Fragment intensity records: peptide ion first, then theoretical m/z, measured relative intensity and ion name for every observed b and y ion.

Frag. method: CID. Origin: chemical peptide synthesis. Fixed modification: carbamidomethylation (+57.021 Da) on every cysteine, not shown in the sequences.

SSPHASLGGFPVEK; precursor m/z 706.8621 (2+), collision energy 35
272.1241 2 b3+
276.1554 16 y2+
367.1976 1 y7++
369.1825 1 b8++
375.2238 15 y3+
409.1830 47 b4+
472.2766 183 y4+
480.2201 82 b5+
519.7538 6 b11++
567.2521 51 b6+
569.2880 3 b12++
571.3036 97 y11++
619.8300 999 y12++
633.8093 12 b13++
663.3461 33 y13++
676.3665 75 y6+
680.3362 282 b7+
733.3879 250 y7+
737.3577 46 b8+
794.3792 28 b9+
846.4720 92 y8+
933.5040 329 y9+
941.4476 189 b10+
1004.5411 232 y10+
1038.5004 7 b11+
1137.5687 51 b12+
1141.6000 64 y11+
1238.6528 12 y12+
1266.6113 47 b13+

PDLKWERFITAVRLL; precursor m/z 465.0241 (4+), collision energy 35
132.1019 8 y1+
201.1472 20 y3++
213.0870 130 b2+
227.6366 48 b4++
245.1860 25 y2+
250.6814 67 y4++
286.2000 46 y5++
309.1678 12 b7+++
320.6763 44 b5++
326.1711 59 b3+
336.7238 48 y6++
358.1907 35 b8+++
363.5695 15 y9+++
385.1976 67 b6++
393.2658 9 y7++
395.8853 100 b9+++
401.2871 338 y3+
429.5679 252 b10+++
454.2660 188 b4+
466.8000 1 y8++
486.2697 11 b12+++
500.3555 597 y4+
511.3084 93 y12+++
536.7823 75 b8++
538.3035 114 b13+++
544.8506 106 y9++
549.0031 474 y13+++
571.3926 571 y5+
575.9982 60 b14+++
587.3455 999 y14+++
593.3244 242 b9++
609.3719 218 y10++
640.3453 37 b5+
643.8482 196 b10++
672.4403 204 y6+
679.3668 194 b11++
702.4115 398 y11++
728.9010 6 b12++
766.4590 28 y12++
769.3879 3 b6+
785.5244 9 y7+
925.4890 1 b7+
932.5928 5 y8+
1072.5575 4 b8+
1088.6938 6 y9+

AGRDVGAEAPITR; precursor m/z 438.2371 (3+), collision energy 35
129.0659 5 b2+
143.0871 2 b3++
175.1190 10 y1+
195.1290 1 y3++
243.6554 383 y4++
250.1348 3 b5++
276.1666 53 y2+
279.1739 121 y5++
285.1670 3 b3+
314.1641 44 b7++
343.6952 23 y6++
378.6854 224 b8++
379.2138 100 y7++
389.2507 61 y3+
400.1939 147 b4+
407.7245 16 y8++
414.2039 999 b9++
457.2587 5 y9++
462.7303 18 b10++
486.3035 850 y4+
499.2623 31 b5+
514.7722 1 y10++
519.2723 10 b11++
556.2838 505 b6+
557.3406 290 y5+
569.7962 12 b12++
592.8228 5 y11++
621.3335 2 y12++
627.3209 72 b7+
686.3832 54 y6+
756.3635 81 b8+
757.4203 29 y7+
814.4418 1 y8+
827.4006 114 b9+

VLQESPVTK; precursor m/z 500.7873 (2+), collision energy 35
147.1128 8 y1+
213.1598 281 b2+
248.1605 47 y2+
266.1605 1 y5++
330.6818 1 y6++
341.2183 177 b3+
347.2289 7 y3+
394.7111 999 y7++
444.2816 139 y4+
451.2531 190 y8++
470.2609 114 b4+
531.3137 232 y5+
557.2930 47 b5+
654.3457 2 b6+
660.3563 495 y6+
753.4141 42 b7+
788.4149 795 y7+
854.4618 33 b8+
901.4989 24 y8+

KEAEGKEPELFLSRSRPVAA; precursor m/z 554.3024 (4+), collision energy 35
161.0921 1 y2+
165.0946 1 b3++
215.1185 1 b6+++
257.1608 1 y5++
258.1266 14 b5++
258.1327 14 b7+++
258.1448 14 b2+
260.1605 1 y3+
281.8314 1 y8+++
322.1741 3 b6++
329.1819 6 b3+
357.2133 7 y4+
368.5489 7 y10+++
371.1925 3 b10+++
378.7274 95 y7++
386.6954 51 b7++
406.2435 2 y11+++
420.2153 3 b11+++
422.2434 27 y8++
435.2218 5 b8++
449.2578 2 y12+++
458.2245 40 b4+
478.7854 77 y9++
481.6087 820 y13+++
499.7431 14 b9++
513.3143 7 y5+
515.2460 53 b5+
524.6229 11 y14+++
556.2852 1 b10++
567.3212 7 y15+++
586.3283 293 y16+++
600.3464 13 y6+
608.8617 211 y11++
619.9988 11 b16+++
629.3425 30 y17+++
629.8193 30 b11++
643.3409 79 b6+
652.3497 7 b17+++
673.3830 65 y12++
686.3614 7 b12++
709.0515 15 b19+++
721.9094 999 y13++
729.8774 5 b13++
756.4475 13 y7+
772.3835 43 b7+
786.4307 183 y14++
843.4796 2 y8+
850.4781 8 y15++
851.4440 3 b15++
869.4363 2 b8+
878.9888 43 y16++
929.4945 1 b16++
943.5101 11 y17++
956.5636 1 y9+
979.0287 1 y18++
998.4789 1 b9+
1111.5630 1 b10+
1216.7161 1 y11+
1345.7587 1 y12+